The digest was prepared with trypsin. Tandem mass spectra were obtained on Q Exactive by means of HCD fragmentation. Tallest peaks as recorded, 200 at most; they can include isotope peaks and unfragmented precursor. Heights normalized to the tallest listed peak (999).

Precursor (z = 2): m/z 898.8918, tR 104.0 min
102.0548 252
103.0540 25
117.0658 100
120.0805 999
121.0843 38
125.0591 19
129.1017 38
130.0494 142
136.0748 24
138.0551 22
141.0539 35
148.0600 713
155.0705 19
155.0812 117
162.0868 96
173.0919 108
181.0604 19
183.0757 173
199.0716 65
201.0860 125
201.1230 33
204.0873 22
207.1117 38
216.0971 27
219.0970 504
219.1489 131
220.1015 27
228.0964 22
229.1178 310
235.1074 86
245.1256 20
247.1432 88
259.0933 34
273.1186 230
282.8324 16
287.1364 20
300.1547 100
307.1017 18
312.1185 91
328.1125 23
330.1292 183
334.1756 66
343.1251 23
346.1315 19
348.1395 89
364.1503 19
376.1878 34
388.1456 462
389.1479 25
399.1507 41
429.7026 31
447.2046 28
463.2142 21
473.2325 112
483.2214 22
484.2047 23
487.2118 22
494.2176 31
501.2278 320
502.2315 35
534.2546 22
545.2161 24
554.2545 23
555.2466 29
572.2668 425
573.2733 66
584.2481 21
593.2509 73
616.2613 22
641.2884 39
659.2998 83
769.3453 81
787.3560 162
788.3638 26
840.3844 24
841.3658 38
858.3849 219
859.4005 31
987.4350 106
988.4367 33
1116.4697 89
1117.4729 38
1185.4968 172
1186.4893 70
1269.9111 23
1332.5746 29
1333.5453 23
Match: [+57.0215]-SQDLASQAEESFVEAE (about even, 60%) / SQD[+57.0215]LASQAEESFVEAE (less likely, 5%)
Localization is not certain.
Neutral mass: 1795.769 Da
Peak identities (best match): Imm-E at 102.0548, a1 at 117.0658, Imm-F at 120.0805, Imm-F isotope at 121.0843, y1-18 at 130.0494, y1 at 148.0600, y2-18 at 201.0860, DL-28 internal at 201.1230, SF-28 internal at 207.1117, SQ internal at 216.0971, y2 at 219.0970, FV-28 internal at 219.1489, y2 isotope at 220.1015, DL internal at 229.1178, SF internal at 235.1074, a2 at 245.1256, FV internal at 247.1432, EE internal at 259.0933, b2 at 273.1186, ASQ internal at 287.1364, DLA internal at 300.1547, y3-18 at 330.1292, SFV internal at 334.1756, y3 at 348.1395, ESF internal at 364.1503, FVE internal at 376.1878, b3 at 388.1456, b3 isotope at 389.1479, y4 at 447.2046, ESFV internal at 463.2142, a4 at 473.2325, b4-18 at 483.2214, b4-17 at 484.2047, b4 at 501.2278, b4 isotope at 502.2315, b5-18 at 554.2545, b5 at 572.2668, b5 isotope at 573.2733, b6-18 at 641.2884, b6 at 659.2998, b7-18 at 769.3453, b7 at 787.3560, b7 isotope at 788.3638, b8-18 at 840.3844, b8-17 at 841.3658, b8 at 858.3849, b9 at 987.4350, b9 isotope at 988.4367, b10 at 1116.4697, b10 isotope at 1117.4729, b11-18 at 1185.4968, b12-18 at 1332.5746, b12-17 at 1333.5453